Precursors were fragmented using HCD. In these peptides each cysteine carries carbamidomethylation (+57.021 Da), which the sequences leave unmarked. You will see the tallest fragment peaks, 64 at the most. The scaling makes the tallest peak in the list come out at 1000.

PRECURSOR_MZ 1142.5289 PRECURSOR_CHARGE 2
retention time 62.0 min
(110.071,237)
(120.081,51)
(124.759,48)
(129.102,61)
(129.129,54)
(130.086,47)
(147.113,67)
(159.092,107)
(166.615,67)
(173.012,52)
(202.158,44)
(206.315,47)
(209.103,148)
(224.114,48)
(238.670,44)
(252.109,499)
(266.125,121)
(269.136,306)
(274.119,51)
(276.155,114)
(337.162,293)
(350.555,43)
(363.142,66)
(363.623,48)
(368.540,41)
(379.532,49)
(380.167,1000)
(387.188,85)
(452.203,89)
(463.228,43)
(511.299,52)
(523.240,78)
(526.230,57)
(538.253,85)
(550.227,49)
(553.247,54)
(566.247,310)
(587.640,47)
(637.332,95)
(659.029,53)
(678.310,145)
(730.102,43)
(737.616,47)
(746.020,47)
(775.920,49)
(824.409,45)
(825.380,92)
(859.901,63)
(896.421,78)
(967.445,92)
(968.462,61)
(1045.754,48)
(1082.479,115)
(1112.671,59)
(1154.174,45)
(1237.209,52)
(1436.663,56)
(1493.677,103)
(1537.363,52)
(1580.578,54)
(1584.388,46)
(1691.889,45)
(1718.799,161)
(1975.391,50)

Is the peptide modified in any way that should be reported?
Yes, it carries carbamylation on the N-terminus.

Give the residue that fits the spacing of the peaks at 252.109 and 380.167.
That is a gap of 128.058, so it matches glutamine (Q) (residue mass 128.059).

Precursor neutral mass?
2283.043 Da. Working: subtract the proton mass 1.00728 from the m/z, then multiply by 2.

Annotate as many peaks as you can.
147.113 y(1) +K; 276.155 y(2) +E; 678.310 y(5) +SWE; 825.380 y(6) +F; 896.421 y(7) +A; 967.445 y(8) +A; 1082.479 y(9) +D; 1436.663 y(13); 1493.677 y(14) +G; 1718.799 y(16) +PQ; 859.901 y(16)++; 252.109 b(2) +[Carbamyl]-AH; 380.167 b(3) +Q; 566.247 b(4) +W; 129.102 y(1)-H2O; 130.086 y(1)-NH3; 387.188 y(3)-H2O; 363.142 b(3)-NH3; 224.114 a(2); 538.253 a(4); 266.125 internal HQ; 274.119 internal SW; 452.203 internal HQW; 550.227 internal FSWE; 110.071 imm. H; 120.081 imm. F; 159.092 imm. W

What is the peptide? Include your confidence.
1. [Carbamyl]-AHQWPQGPSAVDAAFSWEEK, 0.99